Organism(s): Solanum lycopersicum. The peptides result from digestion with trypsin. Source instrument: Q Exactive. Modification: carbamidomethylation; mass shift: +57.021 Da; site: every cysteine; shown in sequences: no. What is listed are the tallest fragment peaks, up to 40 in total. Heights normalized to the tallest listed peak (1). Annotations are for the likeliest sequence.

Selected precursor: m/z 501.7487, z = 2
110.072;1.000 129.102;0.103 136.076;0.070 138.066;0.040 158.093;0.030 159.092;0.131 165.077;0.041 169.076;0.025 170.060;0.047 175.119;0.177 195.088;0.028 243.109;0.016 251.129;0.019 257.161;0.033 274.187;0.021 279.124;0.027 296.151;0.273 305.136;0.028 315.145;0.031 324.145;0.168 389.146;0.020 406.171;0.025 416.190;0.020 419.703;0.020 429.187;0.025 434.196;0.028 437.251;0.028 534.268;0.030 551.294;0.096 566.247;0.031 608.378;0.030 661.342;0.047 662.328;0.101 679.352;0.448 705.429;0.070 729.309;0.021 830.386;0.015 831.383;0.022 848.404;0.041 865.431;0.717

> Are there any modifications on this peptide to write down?
No, none.

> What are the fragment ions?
[(175.119, "y1"), (274.187, "y2"), (437.251, "y3"), (551.294, "y4"), (679.352, "y5"), (865.431, "y6"), (324.145, "b2"), (566.247, "b4"), (729.309, "b5"), (158.093, "y1-17"), (257.161, "y2-17"), (534.268, "y4-17"), (662.328, "y5-17"), (848.404, "y6-17"), (434.196, "b3-18"), (296.151, "a2"), (243.109, "internal QN"), (315.145, "internal WQ"), (406.171, "internal QNY"), (429.187, "internal WQN"), (110.072, "imm H"), (136.076, "imm Y"), (159.092, "imm W")]

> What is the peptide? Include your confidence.
HWQNYVR
Confidence in the match: almost certain

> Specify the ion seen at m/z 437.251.
The peak at m/z 437.251 belongs to y3, i.e. the last 3 residues (YVR), charge 1+.

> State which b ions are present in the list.
b2, b4 and b5.

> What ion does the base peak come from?
You are looking at imm H at m/z 110.072, which corresponds to the immonium ion of histidine.